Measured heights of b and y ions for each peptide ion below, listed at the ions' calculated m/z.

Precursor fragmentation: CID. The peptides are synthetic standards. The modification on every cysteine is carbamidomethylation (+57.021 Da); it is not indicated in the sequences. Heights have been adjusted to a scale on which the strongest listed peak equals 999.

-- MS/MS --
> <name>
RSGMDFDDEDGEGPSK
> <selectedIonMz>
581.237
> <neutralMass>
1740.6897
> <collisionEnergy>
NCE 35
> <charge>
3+
166.1024 / 2 y_3++, 234.1448 / 33 y_2, 244.1404 / 92 b_2, 259.1345 / 49 y_5++, 287.6452 / 23 y_6++
301.1619 / 41 b_3, 331.1976 / 158 y_3, 345.1587 / 66 y_7++, 347.6525 / 111 b_6++, 388.2191 / 559 y_4
405.1660 / 177 b_7++, 432.2024 / 116 b_4, 462.6794 / 270 b_8++, 467.1935 / 253 y_9++, 517.2617 / 279 y_5
524.7069 / 351 y_10++, 527.2007 / 965 b_9++, 547.2293 / 374 b_5, 574.2831 / 770 y_6, 598.2411 / 52 y_11++
655.7546 / 12 y_12++, 677.7462 / 999 b_12++, 689.3101 / 591 y_7, 694.2977 / 334 b_6, 706.2570 / 388 b_13++
721.2748 / 59 y_13++, 749.7856 / 124 y_14++, 793.3016 / 23 y_15++, 798.2994 / 227 b_15++, 809.3246 / 227 b_7
818.3527 / 195 y_8, 924.3516 / 91 b_8, 933.3796 / 108 y_9, 1048.4065 / 41 y_10, 1053.3942 / 45 b_9
1168.4211 / 3 b_10, 1195.4750 / 1 y_11, 1411.5067 / 2 b_13

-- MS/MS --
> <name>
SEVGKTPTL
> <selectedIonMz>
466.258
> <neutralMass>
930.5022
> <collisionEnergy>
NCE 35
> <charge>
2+
132.1019 / 2 y_1, 217.0819 / 662 b_2, 233.1496 / 7 y_2, 251.1370 / 1 b_5++, 316.1503 / 230 b_3
330.2024 / 62 y_3, 350.1872 / 3 b_7++, 358.2211 / 174 y_7++, 373.1718 / 19 b_4, 400.7111 / 65 b_8++
422.7424 / 8 y_8++, 431.2500 / 57 y_4, 501.2667 / 39 b_5, 559.3450 / 35 y_5, 602.3144 / 55 b_6
616.3665 / 653 y_6, 699.3672 / 8 b_7, 715.4349 / 999 y_7, 800.4149 / 68 b_8, 844.4775 / 1 y_8

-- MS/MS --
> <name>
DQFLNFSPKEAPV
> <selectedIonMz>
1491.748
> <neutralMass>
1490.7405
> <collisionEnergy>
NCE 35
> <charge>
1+
415.2187 / 1 y_4, 504.2453 / 13 b_4, 543.3137 / 23 y_5, 618.2882 / 15 b_5, 640.3665 / 276 y_6
727.3985 / 103 y_7, 765.3566 / 97 b_6, 852.3887 / 153 b_7, 874.4669 / 40 y_8, 949.4414 / 8 b_8
988.5098 / 82 y_9, 1077.5364 / 23 b_9, 1101.5939 / 45 y_10, 1206.5790 / 439 b_10, 1248.6624 / 59 y_11
1277.6161 / 999 b_11, 1374.6688 / 39 b_12, 1376.7208 / 278 y_12

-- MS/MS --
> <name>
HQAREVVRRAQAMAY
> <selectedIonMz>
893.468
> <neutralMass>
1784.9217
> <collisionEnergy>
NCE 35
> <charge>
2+
266.1248 / 51 b_2, 337.1619 / 106 b_3, 384.1588 / 45 y_3, 410.7249 / 19 b_7++, 455.1959 / 6 y_4
488.7754 / 54 b_8++, 493.2630 / 910 b_4, 566.8259 / 315 b_9++, 582.8190 / 59 y_10++, 583.2545 / 21 y_5
602.3445 / 157 b_10++, 622.3056 / 247 b_5, 647.3403 / 80 y_11++, 654.2916 / 80 y_6, 666.3738 / 237 b_11++
701.8923 / 143 b_12++, 721.3740 / 142 b_6, 725.3908 / 154 y_12++, 760.9094 / 328 y_13++, 767.4126 / 304 b_13++
802.9312 / 999 b_14++, 810.3927 / 828 y_7, 820.4424 / 234 b_7, 824.9387 / 113 y_14++, 966.4938 / 104 y_8
976.5435 / 364 b_8, 1065.5623 / 79 y_9, 1132.6447 / 30 b_9, 1164.6306 / 301 y_10, 1203.6818 / 24 b_10
1293.6732 / 277 y_11, 1331.7404 / 13 b_11, 1449.7743 / 7 y_12, 1520.8114 / 6 y_13

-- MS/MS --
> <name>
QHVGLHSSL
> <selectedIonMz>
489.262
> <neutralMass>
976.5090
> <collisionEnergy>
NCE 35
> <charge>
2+
219.1339 / 104 y_2, 222.1161 / 6 y_4++, 266.1248 / 185 b_2, 268.1530 / 8 b_5++, 306.1660 / 159 y_3
307.1689 / 39 y_6++, 336.6824 / 90 b_6++, 365.1932 / 184 b_3, 380.1985 / 94 b_7++, 423.7145 / 440 b_8++
425.2325 / 138 y_8++, 443.2249 / 492 y_4, 535.2987 / 87 b_5, 556.3090 / 65 y_5, 613.3304 / 999 y_6
672.3576 / 145 b_6, 712.3988 / 697 y_7, 759.3896 / 46 b_7, 846.4217 / 16 b_8, 849.4577 / 5 y_8